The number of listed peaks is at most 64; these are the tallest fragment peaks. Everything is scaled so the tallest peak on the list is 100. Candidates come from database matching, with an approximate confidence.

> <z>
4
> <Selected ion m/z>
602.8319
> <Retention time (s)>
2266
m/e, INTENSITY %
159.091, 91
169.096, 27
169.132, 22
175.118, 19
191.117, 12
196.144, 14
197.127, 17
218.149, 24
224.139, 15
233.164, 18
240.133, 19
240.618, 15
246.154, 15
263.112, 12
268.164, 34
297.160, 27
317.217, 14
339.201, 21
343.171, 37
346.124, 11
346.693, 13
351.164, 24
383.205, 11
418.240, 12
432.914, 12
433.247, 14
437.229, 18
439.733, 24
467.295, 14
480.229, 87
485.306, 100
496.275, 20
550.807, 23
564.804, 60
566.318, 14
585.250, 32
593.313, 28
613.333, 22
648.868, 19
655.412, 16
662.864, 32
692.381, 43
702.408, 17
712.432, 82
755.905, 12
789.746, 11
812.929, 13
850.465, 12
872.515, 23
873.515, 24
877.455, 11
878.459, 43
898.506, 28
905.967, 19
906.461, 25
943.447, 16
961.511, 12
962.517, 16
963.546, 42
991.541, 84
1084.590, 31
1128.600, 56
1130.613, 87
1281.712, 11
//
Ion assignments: y(2) (218.15), y(3) (317.22), y(5) (485.31), y(7) (655.41), y(8) (712.43), y(9) (898.51), y(10) (1084.59), b(3) (343.17), b(4) (480.23), b(4)++ (240.62), b(5) (593.31), b(5)++ (297.16), b(6) (692.38), b(6)++ (346.69), b(7) (878.46), b(7)++ (439.73), b(8) (991.54), b(8)++ (496.28), b(9) (1128.60), b(9)++ (564.80), b(10)++ (613.33), b(11)++ (662.86), b(12)++ (755.91), b(14)++ (877.46), b(15)++ (905.97), a(7) (850.47), a(8) (963.55), internal PA (169.10), internal PV-CO (169.13), internal PV (197.13), internal GLP (268.16), internal GLPA (339.20), internal PVW (383.21), internal WIH (437.23), imm. W (159.09), b(15)++ 13C (906.46)
Candidates:
#1 RADHLVWIHPVWWGGLPAVAK 0.99
Modifications: none; Elemental formula: C117H170N32O24; Monoisotopic mass: 2407.3066 Da; Precursor error: -3.4 ppm; Matched intensity: 70%; Bond coverage: 16 of 20; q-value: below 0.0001; Protein's organism: Flavobacterium johnsoniae; Neutral mass: 2407.298 Da; Residues whose order the peaks leave open: R1-D3, P17-A18, A20-K21

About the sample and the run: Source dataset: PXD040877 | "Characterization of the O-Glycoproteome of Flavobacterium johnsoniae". Source species: Flavobacterium johnsoniae UW101. The sample: strain: UW101; material: soluble fraction; extract: SDS-PAGE gel bands, trypsin digest. Protease used: trypsin. Measured on Orbitrap Fusion Lumos.